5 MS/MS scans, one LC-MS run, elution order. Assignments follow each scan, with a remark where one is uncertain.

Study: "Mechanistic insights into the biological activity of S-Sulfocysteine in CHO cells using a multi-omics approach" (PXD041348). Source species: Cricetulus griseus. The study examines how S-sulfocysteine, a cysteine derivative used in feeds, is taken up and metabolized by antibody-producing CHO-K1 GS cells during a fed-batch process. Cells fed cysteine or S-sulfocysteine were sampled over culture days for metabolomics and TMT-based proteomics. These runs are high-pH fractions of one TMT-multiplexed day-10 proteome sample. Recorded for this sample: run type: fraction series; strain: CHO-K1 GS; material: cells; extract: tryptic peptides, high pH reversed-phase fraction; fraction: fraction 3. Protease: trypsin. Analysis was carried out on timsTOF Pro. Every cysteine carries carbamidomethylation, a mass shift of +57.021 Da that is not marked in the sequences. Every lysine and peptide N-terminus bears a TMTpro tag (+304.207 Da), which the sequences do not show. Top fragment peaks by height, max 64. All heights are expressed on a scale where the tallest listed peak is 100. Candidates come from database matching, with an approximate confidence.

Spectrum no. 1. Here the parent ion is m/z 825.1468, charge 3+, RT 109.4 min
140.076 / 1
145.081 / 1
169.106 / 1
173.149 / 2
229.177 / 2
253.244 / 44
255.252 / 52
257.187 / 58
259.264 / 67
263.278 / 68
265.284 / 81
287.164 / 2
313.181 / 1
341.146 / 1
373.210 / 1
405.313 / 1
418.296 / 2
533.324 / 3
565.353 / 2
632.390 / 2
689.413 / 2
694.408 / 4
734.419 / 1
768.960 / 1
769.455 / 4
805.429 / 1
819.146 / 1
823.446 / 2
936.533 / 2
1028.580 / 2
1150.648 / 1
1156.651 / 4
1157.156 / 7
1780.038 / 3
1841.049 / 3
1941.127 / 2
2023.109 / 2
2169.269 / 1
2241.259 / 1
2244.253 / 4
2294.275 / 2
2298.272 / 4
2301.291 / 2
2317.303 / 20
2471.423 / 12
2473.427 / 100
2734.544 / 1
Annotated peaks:
* 418.296 = b1
* 533.324 = b2
* 565.353 = y2
* 632.390 = b3
* 689.413 = b4
* 694.408 = y3
* 769.455 = b9(2+)
* 805.429 = y4-H2O
* 819.146 = p-H2O(3+)
* 823.446 = y4
* 936.533 = y5
* 1028.580 = y13(2+)
* 1780.038 = b11
* 1941.127 = y12
* 2023.109 = b13
* 2473.427 = p
Potential peptides:
1. LDVGSTEVKLEENK (confidence 90%)
Matched intensity: 23%
Backbone bonds with an ion: 9 of 13
Residues the ladder does not order: S5-K9

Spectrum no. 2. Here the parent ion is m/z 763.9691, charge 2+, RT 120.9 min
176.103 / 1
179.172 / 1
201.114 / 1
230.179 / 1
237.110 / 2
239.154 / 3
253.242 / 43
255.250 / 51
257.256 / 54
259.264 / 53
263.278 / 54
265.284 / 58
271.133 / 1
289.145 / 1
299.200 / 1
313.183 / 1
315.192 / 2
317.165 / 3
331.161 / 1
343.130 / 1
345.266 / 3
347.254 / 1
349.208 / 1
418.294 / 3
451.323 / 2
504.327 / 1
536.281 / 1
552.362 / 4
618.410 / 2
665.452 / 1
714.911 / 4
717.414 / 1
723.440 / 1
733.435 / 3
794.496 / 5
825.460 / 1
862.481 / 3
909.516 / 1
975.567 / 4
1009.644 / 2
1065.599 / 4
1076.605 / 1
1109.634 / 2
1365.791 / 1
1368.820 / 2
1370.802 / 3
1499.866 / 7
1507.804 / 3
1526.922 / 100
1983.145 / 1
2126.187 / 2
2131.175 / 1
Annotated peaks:
* 418.294 = b1
* 451.323 = y1
* 552.362 = y2
* 618.410 = b3
* 665.452 = y3
* 733.435 = b4
* 794.496 = y4
* 862.481 = b5
* 909.516 = y5
* 975.567 = b6
* 1076.605 = b7
* 1109.634 = y7
* 1526.922 = p
Potential peptides:
1. LSLDELTK (confidence 90%)
Matched intensity: 26%
Backbone bonds with an ion: 6 of 7
Residues the ladder does not order: S2-L3

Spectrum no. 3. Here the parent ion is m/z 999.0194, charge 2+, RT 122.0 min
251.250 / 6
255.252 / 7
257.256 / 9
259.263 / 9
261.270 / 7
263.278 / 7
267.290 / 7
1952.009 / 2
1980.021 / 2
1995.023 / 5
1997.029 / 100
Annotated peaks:
* 1997.029 = p
Potential peptides:
1. LTITSNPEMTFPGER (confidence 60%)

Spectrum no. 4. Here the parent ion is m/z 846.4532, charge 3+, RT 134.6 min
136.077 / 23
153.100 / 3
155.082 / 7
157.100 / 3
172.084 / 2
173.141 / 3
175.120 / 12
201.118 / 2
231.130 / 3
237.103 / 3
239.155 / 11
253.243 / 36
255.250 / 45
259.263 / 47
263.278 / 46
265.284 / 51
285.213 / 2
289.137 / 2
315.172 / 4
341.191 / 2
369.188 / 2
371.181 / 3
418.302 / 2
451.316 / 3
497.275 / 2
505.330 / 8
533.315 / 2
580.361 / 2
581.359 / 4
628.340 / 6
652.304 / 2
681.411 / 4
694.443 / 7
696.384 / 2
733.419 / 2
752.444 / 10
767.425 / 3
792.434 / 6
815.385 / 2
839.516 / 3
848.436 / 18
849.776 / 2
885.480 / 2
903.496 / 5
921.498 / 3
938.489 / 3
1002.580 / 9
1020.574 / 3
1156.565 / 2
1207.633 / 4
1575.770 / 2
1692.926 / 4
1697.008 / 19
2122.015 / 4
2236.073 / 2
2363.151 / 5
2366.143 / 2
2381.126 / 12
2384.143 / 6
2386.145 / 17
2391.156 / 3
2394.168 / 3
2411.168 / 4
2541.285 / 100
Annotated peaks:
* 136.077 = Imm-Y
* 451.316 = y1
* 505.330 = b2
* 580.361 = y2
* 681.411 = y3
* 733.419 = b4
* 752.444 = y4
* 903.496 = b6-H2O
* 921.498 = b6
* 1020.574 = b7
* 1207.633 = y9
Potential peptides:
1. SIPMSTVFYPSDGVATEK (confidence 90%)
Matched intensity: 11%
Backbone bonds with an ion: 9 of 17
Protein: Transketolase (Tkt, G3GUU5)
Position in protein: 439-456
Residues the ladder does not order: S1-I2, P3-M4, S5-T6, F8-Y9, P10-V14

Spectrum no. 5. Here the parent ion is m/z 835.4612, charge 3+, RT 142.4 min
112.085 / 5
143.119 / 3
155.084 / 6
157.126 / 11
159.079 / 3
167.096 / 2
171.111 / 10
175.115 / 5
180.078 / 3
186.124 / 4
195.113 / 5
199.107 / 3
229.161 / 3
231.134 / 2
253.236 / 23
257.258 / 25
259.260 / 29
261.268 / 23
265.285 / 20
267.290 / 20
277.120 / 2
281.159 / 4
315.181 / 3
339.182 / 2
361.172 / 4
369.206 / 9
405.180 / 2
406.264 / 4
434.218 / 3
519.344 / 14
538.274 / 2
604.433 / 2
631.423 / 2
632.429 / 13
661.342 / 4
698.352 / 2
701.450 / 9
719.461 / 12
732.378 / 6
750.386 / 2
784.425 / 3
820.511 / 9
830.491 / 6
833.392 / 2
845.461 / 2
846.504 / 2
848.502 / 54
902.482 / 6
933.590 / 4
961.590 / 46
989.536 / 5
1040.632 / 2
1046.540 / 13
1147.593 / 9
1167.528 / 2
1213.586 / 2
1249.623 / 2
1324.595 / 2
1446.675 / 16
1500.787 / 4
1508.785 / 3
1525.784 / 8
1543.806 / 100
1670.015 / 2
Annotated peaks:
* 143.119 = int GL-CO
* 171.111 = int GL
* 195.113 = int PP
* 199.107 = int PT
* 361.172 = int TTTG
* 406.264 = b1
* 434.218 = y3
* 519.344 = b2
* 604.433 = a3
* 632.429 = b3
* 661.342 = y5
* 701.450 = b4-H2O
* 719.461 = b4
* 732.378 = y6
* 820.511 = a5
* 830.491 = b5-H2O
* 845.461 = y7
* 848.502 = b5
* 902.482 = y8
* 933.590 = a6
* 961.590 = b6
* 989.536 = y9
* 1040.632 = b7-H2O
* 1046.540 = y10
* 1147.593 = y11
* 1525.784 = y15-H2O
* 1543.806 = y15
Potential peptides:
1. TILSELPPTTTGSGLAINVCR (confidence 99%)
Matched intensity: 58%
Backbone bonds with an ion: 14 of 20
Residues the ladder does not order: P7-T10, I17-N18, V19-R21